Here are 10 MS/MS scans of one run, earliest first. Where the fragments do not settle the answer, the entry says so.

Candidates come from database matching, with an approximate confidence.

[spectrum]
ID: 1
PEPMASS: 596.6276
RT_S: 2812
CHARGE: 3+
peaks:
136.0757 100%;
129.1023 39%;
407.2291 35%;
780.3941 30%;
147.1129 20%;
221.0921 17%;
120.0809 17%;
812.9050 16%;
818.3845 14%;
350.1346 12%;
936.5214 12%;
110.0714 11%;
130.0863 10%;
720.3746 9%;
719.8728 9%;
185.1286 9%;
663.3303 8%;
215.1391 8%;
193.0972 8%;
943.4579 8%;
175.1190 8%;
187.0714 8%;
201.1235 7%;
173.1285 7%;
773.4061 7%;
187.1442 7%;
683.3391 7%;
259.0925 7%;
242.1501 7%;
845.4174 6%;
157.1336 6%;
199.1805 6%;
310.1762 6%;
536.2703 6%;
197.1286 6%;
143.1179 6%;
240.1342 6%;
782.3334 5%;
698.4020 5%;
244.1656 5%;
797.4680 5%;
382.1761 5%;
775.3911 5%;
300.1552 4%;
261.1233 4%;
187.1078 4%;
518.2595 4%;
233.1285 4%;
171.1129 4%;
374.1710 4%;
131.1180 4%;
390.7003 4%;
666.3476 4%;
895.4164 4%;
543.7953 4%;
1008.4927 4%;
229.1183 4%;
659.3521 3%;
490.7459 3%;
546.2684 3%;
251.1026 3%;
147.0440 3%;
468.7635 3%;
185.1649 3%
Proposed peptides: {"YGEITH(ox)KYPFEPYK": "likely, 70%"}
Labelled peaks: {"immonium H": 110.0714, "immonium F": 120.0809, "y1-H2O": 129.1023, "y1-NH3": 130.0863, "immonium Y": 136.0757, "y1": 147.1129, "int GE": 187.0714, "int IT-CO": 187.1442, "a2": 193.0972, "int IT-H2O": 197.1286, "int IT": 215.1391, "b2": 221.0921, "int YP-CO": 233.1285, "int YP": 261.1233, "int GEI": 300.1552, "y2": 310.1762, "b3": 350.1346, "int PFE": 374.1710, "y6^2": 390.7003, "y3": 407.2291, "y4-H2O": 518.2595, "y4": 536.2703, "int TH(ox)KY": 546.2684, "y10^2": 663.3303, "y5": 683.3391, "y11^2": 719.8728, "y11^2+i": 720.3746, "y12-H2O^2": 775.3911, "y6": 780.3941, "y13^2": 812.9050, "b7": 845.4174, "y7": 943.4579}

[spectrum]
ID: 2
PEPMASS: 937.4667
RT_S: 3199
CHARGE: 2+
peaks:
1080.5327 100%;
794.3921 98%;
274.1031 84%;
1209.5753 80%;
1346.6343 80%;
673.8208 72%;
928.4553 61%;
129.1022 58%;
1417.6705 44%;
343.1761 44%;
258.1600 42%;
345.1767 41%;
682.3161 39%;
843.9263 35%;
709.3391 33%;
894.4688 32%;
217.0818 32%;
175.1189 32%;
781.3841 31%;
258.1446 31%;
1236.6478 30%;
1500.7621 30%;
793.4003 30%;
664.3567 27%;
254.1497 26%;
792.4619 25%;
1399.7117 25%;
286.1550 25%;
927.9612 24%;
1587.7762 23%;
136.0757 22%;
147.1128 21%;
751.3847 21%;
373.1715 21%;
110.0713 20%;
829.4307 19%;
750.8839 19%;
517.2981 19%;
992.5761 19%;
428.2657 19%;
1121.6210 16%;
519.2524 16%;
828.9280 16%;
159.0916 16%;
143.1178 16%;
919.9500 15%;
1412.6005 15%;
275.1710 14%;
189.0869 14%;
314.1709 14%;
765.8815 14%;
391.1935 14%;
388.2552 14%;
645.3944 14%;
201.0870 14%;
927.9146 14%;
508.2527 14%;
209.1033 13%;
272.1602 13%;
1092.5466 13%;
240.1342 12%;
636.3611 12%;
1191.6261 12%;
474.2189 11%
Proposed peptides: {"WVGLAHEGEIVYQSER at M+1": "confident, 99%"}
Protein match: Glutamate--tRNA ligase (gltX2, A0AA86E0Z8)
Labelled peaks: {"immonium H": 110.0713, "immonium Y": 136.0757, "immonium W": 159.0916, "y1": 175.1189, "int SE-CO": 189.0869, "int AH": 209.1033, "int SE": 217.0818, "a2": 258.1600, "b2": 286.1550, "b3": 343.1761, "y3": 391.1935, "y4": 519.2524, "a6": 636.3611, "b6": 664.3567, "y11^2": 673.8208, "y5": 682.3161, "y12^2": 709.3391, "y13^2": 765.8815, "y6": 781.3841, "b7": 793.4003, "y14^2": 794.3921, "y15^2": 843.9263, "y7": 894.4688, "precursor-H2O^2": 927.9612, "precursor-NH3^2": 928.4553, "y9": 1080.5327, "b10": 1092.5466, "b11": 1191.6261, "y10": 1209.5753, "y11": 1346.6343, "y12": 1417.6705, "y14": 1587.7762}

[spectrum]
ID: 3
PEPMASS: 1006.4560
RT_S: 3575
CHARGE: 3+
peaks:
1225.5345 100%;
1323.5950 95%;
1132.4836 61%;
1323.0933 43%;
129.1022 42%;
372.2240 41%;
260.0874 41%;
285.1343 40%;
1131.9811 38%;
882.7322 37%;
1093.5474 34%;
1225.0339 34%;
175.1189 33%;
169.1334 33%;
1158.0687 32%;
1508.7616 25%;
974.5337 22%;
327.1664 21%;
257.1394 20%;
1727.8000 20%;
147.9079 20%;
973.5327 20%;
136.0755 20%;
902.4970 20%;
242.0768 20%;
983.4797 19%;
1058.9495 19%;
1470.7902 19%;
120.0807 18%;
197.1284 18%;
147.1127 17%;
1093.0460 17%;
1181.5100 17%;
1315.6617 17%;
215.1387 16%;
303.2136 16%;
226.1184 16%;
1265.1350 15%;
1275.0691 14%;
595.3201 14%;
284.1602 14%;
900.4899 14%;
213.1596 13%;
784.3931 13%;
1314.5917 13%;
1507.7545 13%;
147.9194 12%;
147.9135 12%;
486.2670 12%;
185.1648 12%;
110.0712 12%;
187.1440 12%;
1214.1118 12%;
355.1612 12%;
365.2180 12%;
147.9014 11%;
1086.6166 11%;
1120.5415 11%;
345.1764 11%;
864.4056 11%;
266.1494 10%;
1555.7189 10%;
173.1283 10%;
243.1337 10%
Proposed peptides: {"GDSLPVSVFN(-nh3)GYEDGTFEHGTTEYEKR": "unlikely, 35%"}
Labelled peaks: {"immonium H": 110.0712, "immonium F": 120.0807, "immonium Y": 136.0755, "y1": 175.1189, "b3-H2O": 242.0768, "b3": 260.0874, "int PVS-H2O": 266.1494, "int PVS": 284.1602, "y2": 303.2136, "b4-H2O": 355.1612, "y4": 595.3201, "y8": 983.4797, "y9": 1120.5415, "y19^2": 1131.9811, "y19^2+i": 1132.4836, "y20^2": 1181.5100, "y21^2": 1225.0339, "y23-NH3^2": 1314.5917, "y23^2": 1323.0933, "y23^2+i": 1323.5950}

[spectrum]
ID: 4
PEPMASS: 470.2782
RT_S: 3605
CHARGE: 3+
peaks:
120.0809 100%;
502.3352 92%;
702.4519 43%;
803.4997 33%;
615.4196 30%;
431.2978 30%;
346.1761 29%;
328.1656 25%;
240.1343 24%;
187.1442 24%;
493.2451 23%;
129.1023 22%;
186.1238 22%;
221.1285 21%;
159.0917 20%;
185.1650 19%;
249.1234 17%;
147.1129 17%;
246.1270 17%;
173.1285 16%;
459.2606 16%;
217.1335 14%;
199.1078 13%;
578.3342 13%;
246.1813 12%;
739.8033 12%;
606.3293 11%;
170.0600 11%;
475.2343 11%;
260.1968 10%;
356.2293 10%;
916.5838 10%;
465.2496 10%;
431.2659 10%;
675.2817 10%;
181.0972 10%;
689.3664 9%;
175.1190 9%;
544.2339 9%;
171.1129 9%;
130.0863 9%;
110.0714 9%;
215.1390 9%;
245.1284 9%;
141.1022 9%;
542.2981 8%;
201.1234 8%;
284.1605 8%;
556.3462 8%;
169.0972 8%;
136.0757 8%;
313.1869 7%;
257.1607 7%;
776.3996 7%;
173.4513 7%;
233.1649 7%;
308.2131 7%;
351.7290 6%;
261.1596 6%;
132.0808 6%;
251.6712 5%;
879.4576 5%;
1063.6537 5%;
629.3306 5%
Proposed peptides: {"FPTFITSLAK(cam)VK": "probable, 90%"}
Protein match: Aspartate ammonia-lyase (aspA2, A0AA86E0R0)
Labelled peaks: {"immonium F": 120.0809, "y1-H2O": 129.1023, "y1-NH3": 130.0863, "y1": 147.1129, "int PT-CO": 171.1129, "int SL-CO": 173.1285, "int PT-H2O": 181.0972, "int IT-CO": 187.1442, "int PT": 199.1078, "int SL": 201.1234, "int IT": 215.1390, "a2": 217.1335, "int TF-CO": 221.1285, "int FI-CO": 233.1649, "b2": 245.1284, "y2": 246.1813, "int TF": 249.1234, "y4^2": 251.6712, "int AK(cam)": 257.1607, "int FI": 261.1596, "y5^2": 308.2131, "b3-H2O": 328.1656, "b3": 346.1761, "y6^2": 351.7290, "int AK(cam)V": 356.2293, "y3": 431.2978, "int PTFI": 459.2606, "a4": 465.2496, "b4-H2O": 475.2343, "b4": 493.2451, "y4": 502.3352, "a5": 578.3342, "b5": 606.3293, "y5": 615.4196, "b6-H2O": 689.3664, "y6": 702.4519, "b7-H2O": 776.3996, "y7": 803.4997, "y8": 916.5838, "y9": 1063.6537}

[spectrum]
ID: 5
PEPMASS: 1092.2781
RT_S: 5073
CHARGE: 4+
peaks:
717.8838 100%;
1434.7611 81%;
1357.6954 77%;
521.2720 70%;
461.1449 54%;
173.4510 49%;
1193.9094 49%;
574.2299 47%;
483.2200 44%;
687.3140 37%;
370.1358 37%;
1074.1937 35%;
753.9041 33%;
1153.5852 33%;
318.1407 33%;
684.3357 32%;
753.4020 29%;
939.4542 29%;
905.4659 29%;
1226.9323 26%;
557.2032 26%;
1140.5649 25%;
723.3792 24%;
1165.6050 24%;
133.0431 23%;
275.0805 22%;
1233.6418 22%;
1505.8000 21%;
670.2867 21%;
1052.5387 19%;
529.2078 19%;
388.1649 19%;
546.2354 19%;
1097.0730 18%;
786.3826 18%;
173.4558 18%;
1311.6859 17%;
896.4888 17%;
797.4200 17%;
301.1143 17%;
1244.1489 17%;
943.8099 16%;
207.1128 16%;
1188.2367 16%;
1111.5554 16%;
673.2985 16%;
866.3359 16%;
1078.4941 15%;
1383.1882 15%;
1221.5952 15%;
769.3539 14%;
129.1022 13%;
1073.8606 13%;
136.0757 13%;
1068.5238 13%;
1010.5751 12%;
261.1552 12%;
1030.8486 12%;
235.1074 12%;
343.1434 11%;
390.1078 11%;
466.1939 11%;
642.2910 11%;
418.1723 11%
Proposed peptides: {"ADNC(cam)IIVC(cam)SIENFDPMGVHTGDSITIAPALTLTDKEYQR at M+1": "probable, 95%"}
Protein match: Carbamoyl phosphate synthase large chain (carB, A0AA86E1A4)
Labelled peaks: {"immonium C(cam)": 133.0431, "immonium Y": 136.0757, "int NC(cam)": 275.0805, "b3": 301.1143, "int NC(cam)I": 388.1649, "int DNC(cam)": 390.1078, "b4": 461.1449, "a5": 546.2354, "b5-NH3": 557.2032, "b5": 574.2299, "b6-NH3": 670.2867, "b6": 687.3140, "y12^2": 717.8838, "y5": 723.3792, "y13^2": 753.4020, "y13^2+i": 753.9041, "b7-NH3": 769.3539, "b7": 786.3826, "y25^3": 905.4659, "y7": 939.4542, "y26^3": 943.8099, "y28^3": 1030.8486, "y8": 1052.5387, "y29^3": 1073.8606, "y29^3+i": 1074.1937, "y20^2": 1097.0730, "y30^3": 1111.5554, "y31^3": 1140.5649, "y9": 1153.5852, "y21^2": 1165.6050, "y32^3": 1193.9094, "y33^3": 1226.9323, "y25^2": 1357.6954, "y12": 1434.7611, "y13": 1505.8000}

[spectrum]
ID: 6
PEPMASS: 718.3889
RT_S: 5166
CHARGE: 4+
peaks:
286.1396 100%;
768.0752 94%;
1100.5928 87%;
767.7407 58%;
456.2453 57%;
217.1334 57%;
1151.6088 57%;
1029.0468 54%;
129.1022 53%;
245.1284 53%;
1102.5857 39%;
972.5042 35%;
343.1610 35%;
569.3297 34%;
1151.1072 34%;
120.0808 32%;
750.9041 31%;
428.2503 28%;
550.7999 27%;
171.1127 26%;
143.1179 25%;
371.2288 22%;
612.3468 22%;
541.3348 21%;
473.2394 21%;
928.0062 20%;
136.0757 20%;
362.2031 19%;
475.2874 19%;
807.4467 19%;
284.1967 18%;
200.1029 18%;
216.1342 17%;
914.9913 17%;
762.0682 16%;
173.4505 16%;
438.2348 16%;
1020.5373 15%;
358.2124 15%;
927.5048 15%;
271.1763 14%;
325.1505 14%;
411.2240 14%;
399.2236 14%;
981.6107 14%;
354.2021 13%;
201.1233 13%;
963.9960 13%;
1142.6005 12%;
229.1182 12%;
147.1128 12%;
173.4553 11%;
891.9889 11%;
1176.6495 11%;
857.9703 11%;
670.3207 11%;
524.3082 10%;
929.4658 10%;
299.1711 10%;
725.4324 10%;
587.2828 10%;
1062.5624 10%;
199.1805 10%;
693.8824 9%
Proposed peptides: {"IGDLGLPFLDNTLNASKPFMLHLNTK at M+1": "confident, 99%"}
Protein match: CRISPR-associated protein (SMUL_1141, A0AA86AMB6)
Labelled peaks: {"immonium F": 120.0808, "y1-H2O": 129.1022, "a2": 143.1179, "y1": 147.1128, "b2": 171.1127, "int DL-CO": 201.1233, "int SK": 216.1342, "int PF-CO": 217.1334, "int DL": 229.1182, "int PF": 245.1284, "int LGL": 284.1967, "b3": 286.1396, "int LNA": 299.1711, "int LDN": 343.1610, "int LPF": 358.2124, "y3": 362.2031, "a4": 371.2288, "b4": 399.2236, "a5": 428.2503, "b5-H2O": 438.2348, "b5": 456.2453, "int PFLD": 473.2394, "y4": 475.2874, "a6": 541.3348, "y9^2": 550.7999, "b6": 569.3297, "int PFLDN": 587.2828, "y5": 612.3468, "y12^2": 693.8824, "y6": 725.4324, "y13^2": 750.9041, "y20^3": 767.7407, "y20^3+i": 768.0752, "y14^2": 807.4467, "y15^2": 857.9703, "y16^2": 914.9913, "y17-NH3^2": 963.9960, "y17^2": 972.5042, "y18-NH3^2": 1020.5373, "y18^2": 1029.0468, "y9": 1100.5928, "y19^2": 1102.5857, "y20-NH3^2": 1142.6005, "y20^2": 1151.1072, "y20^2+i": 1151.6088}

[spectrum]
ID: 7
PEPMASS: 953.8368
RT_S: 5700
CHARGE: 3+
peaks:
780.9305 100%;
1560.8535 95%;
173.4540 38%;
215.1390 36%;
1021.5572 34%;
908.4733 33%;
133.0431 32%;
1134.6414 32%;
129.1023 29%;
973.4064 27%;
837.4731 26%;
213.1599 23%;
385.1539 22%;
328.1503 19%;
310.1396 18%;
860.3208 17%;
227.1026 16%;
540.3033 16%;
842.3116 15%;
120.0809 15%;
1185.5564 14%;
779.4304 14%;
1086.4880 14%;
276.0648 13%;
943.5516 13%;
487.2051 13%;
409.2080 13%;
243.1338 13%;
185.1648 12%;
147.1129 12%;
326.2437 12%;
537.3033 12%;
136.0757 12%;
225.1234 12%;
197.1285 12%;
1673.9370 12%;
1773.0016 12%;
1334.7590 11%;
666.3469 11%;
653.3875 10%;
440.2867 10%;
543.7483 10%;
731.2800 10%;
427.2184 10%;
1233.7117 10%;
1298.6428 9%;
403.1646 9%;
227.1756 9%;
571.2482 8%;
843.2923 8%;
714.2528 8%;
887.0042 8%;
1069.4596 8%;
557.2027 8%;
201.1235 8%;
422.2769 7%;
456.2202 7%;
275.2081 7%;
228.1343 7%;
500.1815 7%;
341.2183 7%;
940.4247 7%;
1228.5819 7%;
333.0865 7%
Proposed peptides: {"ELC(cam)DGGNNIIVIPETVLIELEDFKK at M+1": "confident, 99%"}
Protein match: PhoH family protein (SMUL_2614, A0AA86E0E3)
Labelled peaks: {"immonium F": 120.0809, "y1-H2O": 129.1023, "immonium C(cam)": 133.0431, "y1": 147.1129, "int IV-CO": 185.1648, "int TV": 201.1235, "int IV": 213.1599, "a2": 215.1390, "b2-H2O": 225.1234, "int PE": 227.1026, "int II": 227.1756, "int NI": 228.1343, "b2": 243.1338, "y2": 275.2081, "int C(cam)D": 276.0648, "int PET-H2O": 310.1396, "int IIV": 326.2437, "int PET": 328.1503, "int C(cam)DG": 333.0865, "int NII": 341.2183, "b3-H2O": 385.1539, "b3": 403.1646, "y3": 422.2769, "int PETV": 427.2184, "int NIIV": 440.2867, "int ELED": 487.2051, "b4-H2O": 500.1815, "y4": 537.3033, "int PETVL": 540.3033, "b5-H2O": 557.2027, "int PETVLI": 653.3875, "y5": 666.3469, "y6": 779.4304, "y13^2": 780.9305, "y14^2": 837.4731, "b8-H2O": 842.3116, "b8-NH3": 843.2923, "b8": 860.3208, "y15^2": 887.0042, "y7": 908.4733, "y16^2": 943.5516, "b9": 973.4064, "y8": 1021.5572, "b10-NH3": 1069.4596, "b10": 1086.4880, "y9": 1134.6414, "b11": 1185.5564, "y10": 1233.7117, "b12": 1298.6428, "y11": 1334.7590, "y13": 1560.8535, "y14": 1673.9370, "y15": 1773.0016}

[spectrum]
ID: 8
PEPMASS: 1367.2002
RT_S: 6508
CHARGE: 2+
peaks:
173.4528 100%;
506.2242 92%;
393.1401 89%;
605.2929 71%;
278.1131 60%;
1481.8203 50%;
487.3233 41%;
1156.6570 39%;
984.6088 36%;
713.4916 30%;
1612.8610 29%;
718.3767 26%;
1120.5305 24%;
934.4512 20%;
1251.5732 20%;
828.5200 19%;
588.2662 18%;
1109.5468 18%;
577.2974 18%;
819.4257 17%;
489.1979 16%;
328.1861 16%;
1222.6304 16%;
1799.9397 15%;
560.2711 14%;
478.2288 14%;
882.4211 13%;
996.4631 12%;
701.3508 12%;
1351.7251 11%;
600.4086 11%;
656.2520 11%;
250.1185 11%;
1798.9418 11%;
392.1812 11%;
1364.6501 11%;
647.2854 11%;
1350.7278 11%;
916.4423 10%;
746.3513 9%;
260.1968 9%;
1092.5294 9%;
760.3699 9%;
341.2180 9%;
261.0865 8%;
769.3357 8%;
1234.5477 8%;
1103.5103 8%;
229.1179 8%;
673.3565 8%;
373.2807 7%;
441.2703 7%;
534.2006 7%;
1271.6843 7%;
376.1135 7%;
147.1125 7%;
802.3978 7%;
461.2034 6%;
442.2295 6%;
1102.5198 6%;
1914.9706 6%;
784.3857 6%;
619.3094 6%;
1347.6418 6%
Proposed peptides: {"NYDLVLTDWMLPDGDGVDLINLIK at M+1": "confident, 99%"}
Protein match: Two-component system response regulator (SMUL_0314, A0AA86AJC0)
Labelled peaks: {"y1": 147.1125, "int DL": 229.1179, "a2": 250.1185, "y2": 260.1968, "b2-NH3": 261.0865, "b2": 278.1131, "int DLV": 328.1861, "int LIN": 341.2180, "y3": 373.2807, "b3-NH3": 376.1135, "int YDL": 392.1812, "b3": 393.1401, "int DLVL": 441.2703, "a4": 478.2288, "y4": 487.3233, "b4-NH3": 489.1979, "b4": 506.2242, "int TDWM": 534.2006, "a5": 577.2974, "b5-NH3": 588.2662, "y5": 600.4086, "b5": 605.2929, "b6-NH3": 701.3508, "y6": 713.4916, "b6": 718.3767, "b7-NH3": 802.3978, "b7": 819.4257, "y7": 828.5200, "b8-H2O": 916.4423, "b8": 934.4512, "y9": 984.6088, "a9": 1092.5294, "b9-H2O": 1102.5198, "b9-NH3": 1103.5103, "b9": 1120.5305, "y11": 1156.6570, "b10-NH3": 1234.5477, "b10": 1251.5732, "y12": 1271.6843, "y13-H2O": 1350.7278, "y13-H2O+i": 1351.7251, "b11": 1364.6501, "y14": 1481.8203, "y15": 1612.8610, "y16": 1798.9418, "y16+i": 1799.9397}

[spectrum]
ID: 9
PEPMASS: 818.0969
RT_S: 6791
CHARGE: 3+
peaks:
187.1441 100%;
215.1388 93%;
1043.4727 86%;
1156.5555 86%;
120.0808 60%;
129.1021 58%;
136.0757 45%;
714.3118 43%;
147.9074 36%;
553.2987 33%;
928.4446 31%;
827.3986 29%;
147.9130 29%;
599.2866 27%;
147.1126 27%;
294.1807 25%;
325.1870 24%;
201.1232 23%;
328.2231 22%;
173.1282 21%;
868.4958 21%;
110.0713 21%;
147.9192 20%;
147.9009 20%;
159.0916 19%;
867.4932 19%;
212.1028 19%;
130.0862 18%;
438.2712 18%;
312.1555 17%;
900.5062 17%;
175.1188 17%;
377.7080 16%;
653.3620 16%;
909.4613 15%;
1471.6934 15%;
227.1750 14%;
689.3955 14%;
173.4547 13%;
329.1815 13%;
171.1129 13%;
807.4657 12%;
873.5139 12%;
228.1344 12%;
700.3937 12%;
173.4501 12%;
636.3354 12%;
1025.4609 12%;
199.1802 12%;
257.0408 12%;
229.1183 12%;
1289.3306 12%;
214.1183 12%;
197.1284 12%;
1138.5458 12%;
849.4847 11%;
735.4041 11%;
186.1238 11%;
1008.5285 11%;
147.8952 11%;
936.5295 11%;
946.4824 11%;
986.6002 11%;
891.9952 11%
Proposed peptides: {"TILSQPNLIDTVLDTIDSSMFK at M+1": "confident, 99%"}
Protein match: DNA primase (dnaG, A0AA86APB0)
Labelled peaks: {"immonium F": 120.0808, "y1-H2O": 129.1021, "y1-NH3": 130.0862, "y1": 147.1126, "int LS-CO": 173.1282, "a2": 187.1441, "b2-H2O": 197.1284, "int IL-CO": 199.1802, "int LS": 201.1232, "int PN": 212.1028, "b2": 215.1388, "int IL": 227.1750, "int NL": 228.1344, "int ID": 229.1183, "y2": 294.1807, "int PNL": 325.1870, "b3": 328.2231, "int LSQ": 329.1815, "int PNLI": 438.2712, "int PNLID": 553.2987, "y5": 599.2866, "y6": 714.3118, "y7": 827.3986, "b8-H2O": 849.4847, "b8": 867.4932, "b8+i": 868.4958, "y8": 928.4446, "y9-H2O": 1025.4609, "y9": 1043.4727, "y10-H2O": 1138.5458, "y10": 1156.5555, "y13": 1471.6934}

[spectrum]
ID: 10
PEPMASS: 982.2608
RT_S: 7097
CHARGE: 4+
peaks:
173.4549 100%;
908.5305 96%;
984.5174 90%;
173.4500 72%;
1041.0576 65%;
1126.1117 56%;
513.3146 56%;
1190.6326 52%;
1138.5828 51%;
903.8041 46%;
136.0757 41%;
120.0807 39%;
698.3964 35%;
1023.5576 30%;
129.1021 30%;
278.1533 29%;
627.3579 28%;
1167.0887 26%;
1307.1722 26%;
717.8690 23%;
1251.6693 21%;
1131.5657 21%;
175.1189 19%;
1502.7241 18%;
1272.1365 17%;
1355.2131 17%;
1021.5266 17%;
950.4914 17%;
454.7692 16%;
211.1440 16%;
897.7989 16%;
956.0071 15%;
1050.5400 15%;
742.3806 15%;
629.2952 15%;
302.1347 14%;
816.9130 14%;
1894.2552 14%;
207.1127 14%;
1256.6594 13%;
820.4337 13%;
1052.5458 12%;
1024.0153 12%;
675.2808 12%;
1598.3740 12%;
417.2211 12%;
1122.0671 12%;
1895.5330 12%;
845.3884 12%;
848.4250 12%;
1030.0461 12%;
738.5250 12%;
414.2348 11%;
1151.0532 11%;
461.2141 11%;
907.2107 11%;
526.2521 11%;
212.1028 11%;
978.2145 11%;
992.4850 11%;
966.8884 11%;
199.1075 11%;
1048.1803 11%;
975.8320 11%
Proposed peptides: {"SDVISAISHEFKN(deam)PIASIMGYAQTLLDDPLANPQIR": "probable, 90%"}
Protein match: histidine kinase (SMUL_2598, A0AA86ANM5)
Labelled peaks: {"immonium F": 120.0807, "immonium Y": 136.0757, "y1": 175.1189, "b3": 302.1347, "int AQTL": 414.2348, "y8^2": 454.7692, "y4": 513.3146, "y5": 627.3579, "y6": 698.3964, "y8": 908.5305, "b19^2": 1021.5266, "y9": 1023.5576, "b21^2": 1131.5657, "y10": 1138.5828, "b22^2": 1167.0887, "y11": 1251.6693}

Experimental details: Organisms in this study: Sulfurospirillum multivorans and Sulfurospirillum cavolei NBRC 109482. Proteomics of Sulfurospirillum multivorans and Sulfurospirillum cavolei to study fermentative hydrogen production. Cells were grown on pyruvate alone (fermentation) or pyruvate with fumarate as electron acceptor (respiration), and their proteomes were compared to identify the hydrogenase and enzymes involved in fermentation. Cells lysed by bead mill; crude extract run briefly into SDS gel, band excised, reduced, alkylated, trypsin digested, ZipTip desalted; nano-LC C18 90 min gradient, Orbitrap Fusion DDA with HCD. Recorded for this sample: material: cells; extract: crude extract, short SDS gel cleanup. Proteolytic enzyme: trypsin. Which instrument and fragmentation? Orbitrap Fusion and HCD.